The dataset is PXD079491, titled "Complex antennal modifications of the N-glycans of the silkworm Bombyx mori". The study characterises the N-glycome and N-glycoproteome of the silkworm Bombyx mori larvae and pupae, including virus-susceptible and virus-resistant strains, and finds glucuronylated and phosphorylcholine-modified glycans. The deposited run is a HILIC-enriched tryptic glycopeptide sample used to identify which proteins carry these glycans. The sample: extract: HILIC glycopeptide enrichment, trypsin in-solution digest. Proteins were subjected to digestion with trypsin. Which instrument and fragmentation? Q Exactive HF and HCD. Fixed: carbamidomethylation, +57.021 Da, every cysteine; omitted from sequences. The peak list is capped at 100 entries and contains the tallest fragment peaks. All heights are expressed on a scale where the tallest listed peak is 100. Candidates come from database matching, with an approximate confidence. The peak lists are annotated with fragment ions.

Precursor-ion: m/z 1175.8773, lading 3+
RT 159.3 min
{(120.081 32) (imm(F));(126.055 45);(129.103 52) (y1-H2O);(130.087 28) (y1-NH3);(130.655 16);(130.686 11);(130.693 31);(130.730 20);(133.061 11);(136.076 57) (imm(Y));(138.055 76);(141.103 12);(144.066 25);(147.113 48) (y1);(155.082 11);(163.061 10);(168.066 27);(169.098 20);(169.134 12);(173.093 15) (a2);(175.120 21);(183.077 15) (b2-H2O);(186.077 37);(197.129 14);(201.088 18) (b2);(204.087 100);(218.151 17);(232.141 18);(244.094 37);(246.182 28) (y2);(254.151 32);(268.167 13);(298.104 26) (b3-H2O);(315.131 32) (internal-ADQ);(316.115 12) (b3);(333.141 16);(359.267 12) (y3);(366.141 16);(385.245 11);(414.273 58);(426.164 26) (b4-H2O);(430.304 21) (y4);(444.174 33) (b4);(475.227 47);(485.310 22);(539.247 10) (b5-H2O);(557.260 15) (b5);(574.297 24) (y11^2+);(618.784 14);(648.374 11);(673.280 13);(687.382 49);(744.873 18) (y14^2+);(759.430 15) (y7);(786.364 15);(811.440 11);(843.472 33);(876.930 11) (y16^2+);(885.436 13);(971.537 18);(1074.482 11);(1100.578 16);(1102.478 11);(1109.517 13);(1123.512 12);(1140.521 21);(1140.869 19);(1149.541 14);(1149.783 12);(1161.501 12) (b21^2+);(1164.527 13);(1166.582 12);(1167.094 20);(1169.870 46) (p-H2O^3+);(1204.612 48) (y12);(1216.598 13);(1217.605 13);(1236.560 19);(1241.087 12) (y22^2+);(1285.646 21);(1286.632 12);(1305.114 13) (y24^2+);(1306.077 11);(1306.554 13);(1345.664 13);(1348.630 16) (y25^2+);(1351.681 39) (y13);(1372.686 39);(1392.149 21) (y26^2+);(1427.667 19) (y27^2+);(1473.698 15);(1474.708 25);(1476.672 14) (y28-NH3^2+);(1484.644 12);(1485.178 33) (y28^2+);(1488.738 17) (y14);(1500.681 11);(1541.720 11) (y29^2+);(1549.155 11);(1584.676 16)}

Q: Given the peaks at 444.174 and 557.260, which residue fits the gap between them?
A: The residue mass of leucine or isoleucine (L/I) is 113.084, which matches the gap of 113.086.

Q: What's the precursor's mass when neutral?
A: Evaluating 3 × (m/z − 1.00728) gives 3524.610 Da.

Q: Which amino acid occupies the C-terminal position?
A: Lysine, i.e. K.

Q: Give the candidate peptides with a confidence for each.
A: EADQIDASSGAHEAYLDYTHFGSSVDEAEALVK
Assignment confidence: very strong, 99%

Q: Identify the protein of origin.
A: Karst (A0A8R2M7B4), residues 1331 to 1363 (other genes whose proteins hold it: 2).

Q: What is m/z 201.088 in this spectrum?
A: m/z: 201.088 | Ion: b2 | Description: the first 2 residues (EA), charge 1+

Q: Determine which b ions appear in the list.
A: b2, b3, b4, b5 and b21.